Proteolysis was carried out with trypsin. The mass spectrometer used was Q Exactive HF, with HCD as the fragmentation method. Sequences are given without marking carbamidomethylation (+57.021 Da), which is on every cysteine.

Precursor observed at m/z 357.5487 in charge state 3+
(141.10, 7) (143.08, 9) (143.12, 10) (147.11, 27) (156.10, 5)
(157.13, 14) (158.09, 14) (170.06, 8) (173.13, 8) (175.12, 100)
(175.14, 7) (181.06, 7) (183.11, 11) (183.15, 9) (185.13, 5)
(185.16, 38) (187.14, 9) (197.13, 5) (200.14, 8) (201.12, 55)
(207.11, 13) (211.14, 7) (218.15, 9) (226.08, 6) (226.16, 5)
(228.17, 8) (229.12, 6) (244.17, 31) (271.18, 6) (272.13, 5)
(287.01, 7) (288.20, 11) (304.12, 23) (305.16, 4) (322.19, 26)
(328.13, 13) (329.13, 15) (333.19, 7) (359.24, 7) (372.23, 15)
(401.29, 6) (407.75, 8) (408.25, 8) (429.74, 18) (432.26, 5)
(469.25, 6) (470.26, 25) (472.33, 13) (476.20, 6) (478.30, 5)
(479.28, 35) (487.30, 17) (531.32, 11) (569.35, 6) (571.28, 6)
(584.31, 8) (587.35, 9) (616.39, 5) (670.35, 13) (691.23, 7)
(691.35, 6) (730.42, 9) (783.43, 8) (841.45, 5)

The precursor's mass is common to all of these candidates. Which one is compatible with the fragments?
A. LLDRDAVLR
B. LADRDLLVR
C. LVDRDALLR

The peptide is LVDRDALLR (C). b and y ions matched in the spectrum: 4 for A, 4 for B and 10 for C.

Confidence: 99%
Identified fragments: y1-NH3 at 158.09, y1 at 175.12, a2 at 185.16, y2-NH3 at 271.18, y2 at 288.20, y6(2+) at 372.23, y3 at 401.29, y7(2+) at 429.74, y4 at 472.33, y8(2+) at 479.28, y5-H2O at 569.35, y5 at 587.35, b6 at 670.35, b7 at 783.43, y7-NH3 at 841.45